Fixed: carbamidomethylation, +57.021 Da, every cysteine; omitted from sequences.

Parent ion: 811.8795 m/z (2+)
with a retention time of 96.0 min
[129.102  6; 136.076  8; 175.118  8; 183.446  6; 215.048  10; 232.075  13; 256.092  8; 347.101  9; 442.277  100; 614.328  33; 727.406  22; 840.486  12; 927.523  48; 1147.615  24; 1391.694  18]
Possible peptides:
1. ACDEGYSLIGDPVAR, probability 0.99
Explained intensity: 91%
Cleavages seen: 9 of 14
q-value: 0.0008
Peak annotations:
- 136.076: imm Y
- 175.118: y(1)
- 232.075: b(2)
- 347.101: b(3)
- 442.277: y(4)
- 614.328: y(6)
- 727.406: y(7)
- 840.486: y(8)
- 927.523: y(9)
- 1147.615: y(11)
- 1391.694: y(13)

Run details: enzyme=trypsin. Acquisition instrument: Q Exactive Plus.